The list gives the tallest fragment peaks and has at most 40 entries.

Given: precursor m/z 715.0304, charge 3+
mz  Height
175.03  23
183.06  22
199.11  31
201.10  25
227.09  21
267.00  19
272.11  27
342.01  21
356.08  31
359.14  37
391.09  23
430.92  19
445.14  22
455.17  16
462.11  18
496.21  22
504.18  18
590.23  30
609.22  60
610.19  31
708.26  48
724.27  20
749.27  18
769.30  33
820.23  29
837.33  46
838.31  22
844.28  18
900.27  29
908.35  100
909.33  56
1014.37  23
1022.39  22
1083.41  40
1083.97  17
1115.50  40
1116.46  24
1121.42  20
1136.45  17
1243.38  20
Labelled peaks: 175.03 = y(1) | 199.11 = a(2) | 227.09 = b(2) | 272.11 = y(2) | 342.01 = y(3)-NH3 | 356.08 = b(3) | 359.14 = y(3) | 455.17 = b(4) | 496.21 = y(4) | 609.22 = y(5) | 610.19 = y(5) isotope | 724.27 = y(12)++ | 769.30 = y(6) | 900.27 = y(7) | 1014.37 = y(8) | 1115.50 = y(9) | 1116.46 = y(9) isotope | 1243.38 = y(10)
Sequence: IIEVLQGFQTNMC[Carbamidomethyl]IHSPR
Match confidence: 99%
Chemical formula: C93H151N27O27S2 | Monoisotopic mass: 2142.0714 Da | Precursor error: -1.0 ppm | Explained intensity: 44% | Protein: Aminotransferase (Tery_3688, Q10YC5) | Protein's organism: Trichodesmium erythraeum | Measured neutral mass: 2142.069 Da | Order not shown by the fragments: L5-Q6, G7-F8

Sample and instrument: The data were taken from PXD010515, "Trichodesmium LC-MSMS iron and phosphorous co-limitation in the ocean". The sample is from Trichodesmium erythraeum IMS101. Digestion: trypsin. The mass spectrometer used for acquisition was Orbitrap Fusion. Fragment masses are of low resolution, good to about 0.5 m/z.